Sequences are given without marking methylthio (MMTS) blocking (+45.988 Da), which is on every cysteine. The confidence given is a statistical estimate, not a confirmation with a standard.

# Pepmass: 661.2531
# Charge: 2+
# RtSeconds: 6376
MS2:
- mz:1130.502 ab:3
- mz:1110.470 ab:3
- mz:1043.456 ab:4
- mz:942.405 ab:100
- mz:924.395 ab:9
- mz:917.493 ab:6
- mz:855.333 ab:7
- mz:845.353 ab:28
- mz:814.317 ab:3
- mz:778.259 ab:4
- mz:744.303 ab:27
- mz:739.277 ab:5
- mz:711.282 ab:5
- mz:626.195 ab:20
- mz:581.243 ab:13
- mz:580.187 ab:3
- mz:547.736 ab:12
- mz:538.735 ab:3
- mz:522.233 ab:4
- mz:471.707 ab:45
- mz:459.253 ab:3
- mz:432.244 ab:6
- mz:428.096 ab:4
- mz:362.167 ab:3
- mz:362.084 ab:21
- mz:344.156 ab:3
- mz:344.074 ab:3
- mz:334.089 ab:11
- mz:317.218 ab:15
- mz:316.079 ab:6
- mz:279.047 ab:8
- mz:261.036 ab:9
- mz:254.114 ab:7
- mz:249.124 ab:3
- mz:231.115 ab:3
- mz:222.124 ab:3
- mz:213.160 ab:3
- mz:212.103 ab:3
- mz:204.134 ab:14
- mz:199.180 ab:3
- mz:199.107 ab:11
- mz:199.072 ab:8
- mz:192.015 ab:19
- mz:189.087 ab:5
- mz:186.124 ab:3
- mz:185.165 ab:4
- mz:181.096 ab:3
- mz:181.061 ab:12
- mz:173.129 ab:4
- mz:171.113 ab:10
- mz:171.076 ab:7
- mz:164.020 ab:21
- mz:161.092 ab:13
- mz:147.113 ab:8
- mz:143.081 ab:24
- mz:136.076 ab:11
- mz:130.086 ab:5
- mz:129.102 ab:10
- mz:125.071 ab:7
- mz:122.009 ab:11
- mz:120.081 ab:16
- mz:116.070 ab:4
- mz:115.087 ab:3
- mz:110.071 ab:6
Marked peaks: 147.113 (y1), 204.134 (y2), 317.218 (y3), 432.244 (y4), 581.243 (y5), 744.303 (y6), 845.353 (y7), 942.405 (y8), 471.707 (y8^2), 1043.456 (y9), 522.233 (y9^2), 192.015 (b1), 279.047 (b2), 129.102 (y1-18), 130.086 (y1-17), 186.124 (y2-18), 924.395 (y8-18), 261.036 (b2-18), 362.084 (b3-18), 164.020 (a1), 161.092 (internal ST-28), 171.076 (internal ST-18), 171.113 (internal LG), 181.096 (internal TP-18), 189.087 (internal ST), 199.107 (internal TP), 428.096 (internal YCD), 626.195 (internal PTYCD), 739.277 (internal PTYCDL), 136.076 (immonium Y)
Proposed peptide: (+42.01)-CSTPTYCDLGK, 0.99
Modified residues: acetylation on the N-terminus | Chemical formula: C53H84N12O19S4 | Precursor error: +4.4 ppm | Bonds covered: 10 of 10 | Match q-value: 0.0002 | Organism: Rattus norvegicus | Precursor neutral mass: 1320.492 Da | Order not shown by the fragments: none

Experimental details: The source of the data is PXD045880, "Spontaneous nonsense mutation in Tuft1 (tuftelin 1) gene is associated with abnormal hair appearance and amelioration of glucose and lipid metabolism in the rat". Sample from Rattus norvegicus. Enzymatic digestion was performed using trypsin. How were the spectra acquired? On Orbitrap Exploris 480, using HCD.